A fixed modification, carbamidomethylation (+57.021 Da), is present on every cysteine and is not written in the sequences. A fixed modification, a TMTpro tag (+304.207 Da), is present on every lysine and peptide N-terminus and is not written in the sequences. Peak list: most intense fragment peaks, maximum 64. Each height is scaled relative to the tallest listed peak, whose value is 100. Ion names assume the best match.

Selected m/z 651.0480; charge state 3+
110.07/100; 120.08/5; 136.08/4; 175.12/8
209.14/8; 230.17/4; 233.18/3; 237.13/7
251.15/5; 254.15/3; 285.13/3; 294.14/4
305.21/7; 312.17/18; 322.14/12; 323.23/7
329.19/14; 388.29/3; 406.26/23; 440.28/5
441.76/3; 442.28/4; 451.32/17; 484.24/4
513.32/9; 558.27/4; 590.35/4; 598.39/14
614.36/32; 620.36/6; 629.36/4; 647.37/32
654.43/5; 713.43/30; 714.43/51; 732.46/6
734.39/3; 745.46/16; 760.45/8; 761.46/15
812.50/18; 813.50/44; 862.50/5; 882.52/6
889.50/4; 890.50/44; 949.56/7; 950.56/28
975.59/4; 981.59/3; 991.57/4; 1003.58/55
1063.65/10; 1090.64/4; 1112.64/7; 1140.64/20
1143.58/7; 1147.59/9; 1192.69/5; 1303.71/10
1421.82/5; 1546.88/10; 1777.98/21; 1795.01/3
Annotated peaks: 175.12: y1; 329.19: y3; 442.28: y4; 513.32: y5; 614.36: y6; 713.43: y7; 812.50: y8; 949.56: y9; 406.26: b1; 590.35: b3; 647.37: b4; 760.45: b5; 889.50: b6; 312.17: y3-NH3; 629.36: b4-H2O; 732.46: a5; 484.24: internal PSGLE; 110.07: imm H; 305.21: cleaved tag
Peptide matches:
1. TPSGLELHVVTALPGR [99%]
Modifications: only the fixed ones | Chemical formula: C81[13C]7H148N22[15N]2O25 | Monoisotopic mass: 1950.1223 Da | Error: -0.1 ppm | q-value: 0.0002 | Organism: Rattus norvegicus | Residues whose order the peaks leave open: P2-S3, P14-G15

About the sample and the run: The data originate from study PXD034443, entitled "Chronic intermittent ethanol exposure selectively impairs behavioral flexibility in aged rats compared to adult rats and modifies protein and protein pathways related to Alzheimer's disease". Origin (species): Rattus norvegicus. Proteins were cut into peptides with trypsin. The experiment used Q Exactive HF as its mass spectrometer.